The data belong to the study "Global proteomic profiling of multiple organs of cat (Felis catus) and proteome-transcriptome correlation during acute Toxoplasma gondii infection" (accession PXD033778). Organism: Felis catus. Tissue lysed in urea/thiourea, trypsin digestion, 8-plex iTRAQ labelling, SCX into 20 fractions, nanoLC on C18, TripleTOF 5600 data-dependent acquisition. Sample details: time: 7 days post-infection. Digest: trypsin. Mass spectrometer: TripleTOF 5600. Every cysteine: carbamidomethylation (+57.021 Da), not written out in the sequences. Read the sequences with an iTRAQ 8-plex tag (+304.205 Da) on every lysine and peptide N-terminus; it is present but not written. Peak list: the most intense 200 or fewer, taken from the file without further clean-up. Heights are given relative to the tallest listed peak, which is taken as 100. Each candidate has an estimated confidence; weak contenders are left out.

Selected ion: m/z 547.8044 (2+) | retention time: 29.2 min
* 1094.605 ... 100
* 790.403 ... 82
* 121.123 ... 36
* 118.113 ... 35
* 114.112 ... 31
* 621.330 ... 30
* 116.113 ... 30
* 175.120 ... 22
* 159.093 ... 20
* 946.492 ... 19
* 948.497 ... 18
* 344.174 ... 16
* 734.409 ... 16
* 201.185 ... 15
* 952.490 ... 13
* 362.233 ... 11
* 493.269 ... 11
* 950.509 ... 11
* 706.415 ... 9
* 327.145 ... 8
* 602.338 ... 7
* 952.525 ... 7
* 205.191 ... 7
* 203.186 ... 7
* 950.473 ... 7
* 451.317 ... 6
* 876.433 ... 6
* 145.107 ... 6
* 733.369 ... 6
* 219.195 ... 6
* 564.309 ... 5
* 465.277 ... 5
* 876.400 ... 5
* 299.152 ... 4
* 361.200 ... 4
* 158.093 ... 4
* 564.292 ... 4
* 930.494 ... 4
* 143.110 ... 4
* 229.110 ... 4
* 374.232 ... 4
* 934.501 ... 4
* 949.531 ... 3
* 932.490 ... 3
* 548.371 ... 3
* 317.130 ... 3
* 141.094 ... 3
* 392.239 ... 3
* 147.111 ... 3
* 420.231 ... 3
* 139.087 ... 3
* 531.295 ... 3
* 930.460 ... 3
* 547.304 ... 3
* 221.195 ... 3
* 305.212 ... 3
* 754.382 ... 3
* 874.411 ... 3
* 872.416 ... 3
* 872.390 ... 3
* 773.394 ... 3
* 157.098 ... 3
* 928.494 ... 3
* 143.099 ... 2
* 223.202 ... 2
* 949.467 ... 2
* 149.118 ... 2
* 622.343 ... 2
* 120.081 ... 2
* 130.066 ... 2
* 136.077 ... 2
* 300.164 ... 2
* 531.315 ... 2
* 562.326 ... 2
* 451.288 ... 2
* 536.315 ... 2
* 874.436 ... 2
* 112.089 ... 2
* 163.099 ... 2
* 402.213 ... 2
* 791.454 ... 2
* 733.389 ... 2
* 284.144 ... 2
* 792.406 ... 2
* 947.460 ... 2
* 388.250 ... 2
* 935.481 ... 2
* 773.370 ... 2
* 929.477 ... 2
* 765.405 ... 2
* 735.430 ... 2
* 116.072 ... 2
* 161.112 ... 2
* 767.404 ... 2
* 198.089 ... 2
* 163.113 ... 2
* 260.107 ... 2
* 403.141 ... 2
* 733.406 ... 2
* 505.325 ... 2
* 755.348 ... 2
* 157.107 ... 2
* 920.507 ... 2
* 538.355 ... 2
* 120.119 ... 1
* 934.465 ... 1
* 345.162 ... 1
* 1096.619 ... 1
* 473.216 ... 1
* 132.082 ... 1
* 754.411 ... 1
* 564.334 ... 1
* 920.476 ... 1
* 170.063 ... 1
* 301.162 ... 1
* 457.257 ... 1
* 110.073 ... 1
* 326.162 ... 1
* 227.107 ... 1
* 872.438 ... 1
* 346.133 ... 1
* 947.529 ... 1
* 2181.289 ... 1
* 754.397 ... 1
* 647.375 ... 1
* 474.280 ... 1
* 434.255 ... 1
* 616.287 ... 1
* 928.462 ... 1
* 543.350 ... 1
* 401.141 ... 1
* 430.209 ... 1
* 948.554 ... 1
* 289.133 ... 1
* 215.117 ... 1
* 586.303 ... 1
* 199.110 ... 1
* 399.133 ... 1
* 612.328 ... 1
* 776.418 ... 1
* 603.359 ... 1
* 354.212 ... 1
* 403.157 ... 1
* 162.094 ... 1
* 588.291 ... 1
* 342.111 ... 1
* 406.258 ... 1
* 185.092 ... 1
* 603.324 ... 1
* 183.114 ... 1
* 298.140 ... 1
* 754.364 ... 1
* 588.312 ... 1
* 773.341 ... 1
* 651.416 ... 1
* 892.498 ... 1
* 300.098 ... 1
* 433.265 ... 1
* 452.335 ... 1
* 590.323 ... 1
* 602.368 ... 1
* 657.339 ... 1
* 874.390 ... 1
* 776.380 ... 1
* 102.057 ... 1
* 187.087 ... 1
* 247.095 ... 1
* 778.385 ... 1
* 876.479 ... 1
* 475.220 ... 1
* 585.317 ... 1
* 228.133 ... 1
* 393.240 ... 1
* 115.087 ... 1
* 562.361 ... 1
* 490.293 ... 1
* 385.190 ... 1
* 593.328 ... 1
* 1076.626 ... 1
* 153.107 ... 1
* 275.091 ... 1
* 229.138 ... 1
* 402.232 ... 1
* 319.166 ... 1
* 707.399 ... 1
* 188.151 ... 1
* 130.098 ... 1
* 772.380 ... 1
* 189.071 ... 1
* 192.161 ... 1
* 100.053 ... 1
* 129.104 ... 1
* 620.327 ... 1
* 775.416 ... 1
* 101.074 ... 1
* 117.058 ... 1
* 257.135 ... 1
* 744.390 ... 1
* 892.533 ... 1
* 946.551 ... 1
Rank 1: GMAGIWR
ID confidence: confident, 99%
Modifications: only the fixed ones
Elemental formula: C42[13C]7H79N14[15N]O11S
Precursor mass error: -6.1 ppm
Intensity explained: 47%
Bonds covered: 6 of 6
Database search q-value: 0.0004
Order not fixed by the main ion series: none
Labelled peaks: 1094.605 precursor | 121.123 tag reporter | 118.113 tag reporter | 114.112 tag reporter | 621.330 b4 | 116.113 tag reporter | 175.120 y1 | 159.093 W immonium | 344.174 y2-NH3 | 734.409 b5 | 362.233 b1 | 493.269 b2 | 706.415 a5 | 602.338 y5 | 564.309 b3 | 465.277 a2 | 361.200 y2 | 158.093 y1-NH3 | 531.295 y4 | 305.212 intact tag | 536.315 a3 | 733.389 y6 | 260.107 int(MAG) | 157.107 y1-H2O | 920.507 b6 | 120.119 tag reporter | 457.257 y3-NH3 | 474.280 y3 | 603.324 b4-H2O | 892.498 a6 | 585.317 y5-NH3